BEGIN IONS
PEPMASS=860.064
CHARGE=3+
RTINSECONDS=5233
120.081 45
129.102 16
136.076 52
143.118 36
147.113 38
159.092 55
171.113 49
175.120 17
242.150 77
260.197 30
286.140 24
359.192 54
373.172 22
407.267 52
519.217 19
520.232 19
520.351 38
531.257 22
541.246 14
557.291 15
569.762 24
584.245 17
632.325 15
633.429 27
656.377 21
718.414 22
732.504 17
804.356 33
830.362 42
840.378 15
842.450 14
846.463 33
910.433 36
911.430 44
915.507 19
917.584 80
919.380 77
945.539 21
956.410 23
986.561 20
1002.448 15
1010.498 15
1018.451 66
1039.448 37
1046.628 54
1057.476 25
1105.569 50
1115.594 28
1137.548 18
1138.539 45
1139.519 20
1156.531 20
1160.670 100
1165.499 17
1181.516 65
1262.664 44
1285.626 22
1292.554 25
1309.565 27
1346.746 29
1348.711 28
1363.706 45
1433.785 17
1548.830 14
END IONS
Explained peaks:
* 147.113 = y1 +K
* 359.192 = y3 +PD
* 519.217 = y4 +C(+57.02)
* 804.356 = y7 +GDL
* 919.380 = y8 +D
* 1018.451 = y9 +V
* 1181.516 = y10 +Y
* 1309.565 = y11 +Q
* 584.245 = b5
* 956.410 = b9
* 1156.531 = b11 +TV
* 129.102 = y1-H2O
* 1292.554 = y11-NH3
* 1039.448 = b10-H2O
* 136.076 = Imm-Y
* 159.092 = Imm-W
Interpretation: DGPQWTDGVTVLQYVDGDLC(+57.02)PDK
Match confidence: very strong, 99%
Next best: none
Elemental formula: C112H168N28O40S; Calculated monoisotopic mass: 2577.1693 Da; Cleavages seen: 11 of 22; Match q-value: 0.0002; Protein's organism: Mus musculus; Order not fixed by the main ion series: D1-W5, T6-V9, T10-V11, G17-L19, P21-D22
Apparently also in the isolation window: GLDSWNEGQVLLFLK/2 at m/z 859.97, with b2 171.113, y2 260.197, b3 286.140, b4 373.172, y3 407.267, y4 520.351, y5 633.429, y6 732.504, y8 917.584, y9 1046.628, y10 1160.670, y11 1346.746, y12 1433.785

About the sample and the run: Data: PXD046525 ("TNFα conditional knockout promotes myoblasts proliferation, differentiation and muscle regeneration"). Biological source: Mus musculus. Nuclear/cytoplasmic protein kit extraction, sonication, acetone precipitation, trypsin digestion, DTT/IAA; nanoLC (EASY-nLC 1200, 25 cm C18, 90 min gradient) on Orbitrap Exploris 480 with FAIMS (-45/-65 V), DDA top-25 HCD. Conditions of this sample: material: primary myoblasts; genotype: floxed control (Tnf flox); time: 2 days differentiation; extract: cytoplasmic protein fraction. Digestion was done with trypsin. Instrument: Orbitrap Exploris 480, HCD.